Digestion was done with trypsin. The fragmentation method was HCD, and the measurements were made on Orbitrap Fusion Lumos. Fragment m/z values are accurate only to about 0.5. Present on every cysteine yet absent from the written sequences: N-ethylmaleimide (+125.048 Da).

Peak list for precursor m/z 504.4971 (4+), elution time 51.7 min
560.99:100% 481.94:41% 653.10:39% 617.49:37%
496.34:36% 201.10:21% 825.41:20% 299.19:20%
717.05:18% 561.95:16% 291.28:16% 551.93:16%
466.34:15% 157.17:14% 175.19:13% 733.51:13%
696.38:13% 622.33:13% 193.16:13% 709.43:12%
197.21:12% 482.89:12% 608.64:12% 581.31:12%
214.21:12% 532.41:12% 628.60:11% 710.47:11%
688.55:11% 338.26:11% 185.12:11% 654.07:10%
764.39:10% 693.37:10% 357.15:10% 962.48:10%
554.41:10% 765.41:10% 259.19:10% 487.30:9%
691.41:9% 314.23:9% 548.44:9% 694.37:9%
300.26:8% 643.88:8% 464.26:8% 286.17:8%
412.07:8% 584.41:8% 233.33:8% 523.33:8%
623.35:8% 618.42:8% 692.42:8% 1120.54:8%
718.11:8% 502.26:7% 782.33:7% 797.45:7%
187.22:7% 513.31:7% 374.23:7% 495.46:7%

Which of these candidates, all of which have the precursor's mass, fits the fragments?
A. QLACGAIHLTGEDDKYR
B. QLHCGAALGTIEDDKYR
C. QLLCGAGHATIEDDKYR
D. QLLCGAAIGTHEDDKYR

Which one? D, QLLCGAAIGTHEDDKYR. Count of matched b and y ions: 14 for A, 10 for B, 13 for C and 22 for D.

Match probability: 99%
Marked peaks: 157.17 (y1-H2O), 175.19 (y1), 214.21 (a2), 291.28 (y4++), 338.26 (y2), 374.23 (y9+++), 412.07 (y10+++), 466.34 (y3), 481.94 (y7++), 523.33 (y8-H2O++), 532.41 (y8++), 551.93 (y9-H2O++), 560.99 (y9++), 581.31 (y4), 617.49 (y10++), 622.33 (b5-H2O), 643.88 (y11-H2O++), 653.10 (y11++), 688.55 (y12++), 693.37 (b6-H2O), 696.38 (y5), 717.05 (y13++), 764.39 (b7-H2O), 782.33 (b7), 825.41 (y6), 962.48 (y7), 1120.54 (y9)